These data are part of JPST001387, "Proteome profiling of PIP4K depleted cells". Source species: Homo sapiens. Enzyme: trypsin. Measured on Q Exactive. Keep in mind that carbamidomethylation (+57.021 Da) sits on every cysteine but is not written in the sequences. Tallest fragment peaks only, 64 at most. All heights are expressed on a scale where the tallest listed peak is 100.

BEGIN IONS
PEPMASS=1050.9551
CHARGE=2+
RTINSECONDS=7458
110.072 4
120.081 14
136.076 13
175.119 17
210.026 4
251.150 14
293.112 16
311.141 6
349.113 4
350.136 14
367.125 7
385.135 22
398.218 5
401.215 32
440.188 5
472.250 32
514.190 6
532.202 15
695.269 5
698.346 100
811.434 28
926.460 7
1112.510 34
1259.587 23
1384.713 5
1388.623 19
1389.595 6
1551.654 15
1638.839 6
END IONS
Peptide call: EDGTFYEFGEDIPEAPER [99%]
Modified residues: none
Chemical formula: C93H129N21O35
Error: -0.2 ppm
Backbone bonds with an ion: 9 of 17
Species: Homo sapiens
Identified fragments:
120.081  immonium F
136.076  immonium Y
175.119  y1
293.112  int(YE)
311.141  int(FY)
385.135  b4-H2O
401.215  y3
472.250  y4
532.202  b5-H2O
695.269  b6-H2O
698.346  y6
811.434  y7
926.460  y8
1112.510  y10
1259.587  y11
1388.623  y12